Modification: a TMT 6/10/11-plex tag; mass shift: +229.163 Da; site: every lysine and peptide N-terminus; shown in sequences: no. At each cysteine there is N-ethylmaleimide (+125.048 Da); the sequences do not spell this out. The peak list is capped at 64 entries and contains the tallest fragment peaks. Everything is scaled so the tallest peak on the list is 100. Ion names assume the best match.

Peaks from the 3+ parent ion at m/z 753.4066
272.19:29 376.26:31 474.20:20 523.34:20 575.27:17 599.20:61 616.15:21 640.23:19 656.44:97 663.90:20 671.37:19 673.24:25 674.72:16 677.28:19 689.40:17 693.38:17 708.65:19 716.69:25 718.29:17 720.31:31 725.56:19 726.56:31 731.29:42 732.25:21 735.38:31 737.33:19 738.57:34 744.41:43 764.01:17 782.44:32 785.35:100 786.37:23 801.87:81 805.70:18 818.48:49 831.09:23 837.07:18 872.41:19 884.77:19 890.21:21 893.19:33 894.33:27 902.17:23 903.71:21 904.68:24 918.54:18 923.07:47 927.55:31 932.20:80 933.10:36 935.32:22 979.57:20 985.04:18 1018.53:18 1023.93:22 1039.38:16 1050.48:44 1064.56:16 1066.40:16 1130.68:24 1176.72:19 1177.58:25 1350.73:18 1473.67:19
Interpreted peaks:
- 272.19: y2 +PR
- 474.20: y4 +SD
- 575.27: y5 +T
- 785.35: y7 +PL
- 932.20: y8 +M(ox)
- 640.23: y11^2 +AFE
- 801.87: y14^2 +PPE
- 902.17: y16^2 +SL
- 656.44: b4
- 979.57: b7 +PPE
- 1050.48: b8 +A
- 599.20: b9^2 +F
- 663.90: b10^2 +E
- 1473.67: b11 +M(ox)
- 737.33: b11^2
- 893.19: b14^2 +PLT
- 671.37: y6-NH3
- 735.38: b5-H2O
- 927.55: b15-H2O^2
- 985.04: b16-H2O^2
- 725.56: a5
- 786.37: y7 M+1
- 933.10: y8 M+1
Hits:
1. LLSLPPEAFEM(ox)PLTSDPR [99%]
Modified residues: oxidation on M11 | Elemental formula: C99[13C]4H165N22[15N]O31S | Theoretical neutral mass: 2257.1867 Da | Mass error: +5.0 ppm | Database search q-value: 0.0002 | Source protein: Hormone-sensitive lipase (Lipe, P54310) | Species: Mus musculus | Neutral mass: 2257.198 Da

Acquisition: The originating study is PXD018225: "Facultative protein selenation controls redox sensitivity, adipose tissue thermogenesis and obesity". Sample species: Mus musculus. The sample was digested using trypsin. Peptides were fragmented with CID and the spectra were recorded on LTQ Orbitrap Velos. Low-resolution MS/MS; allow 0.5 m/z on fragment masses.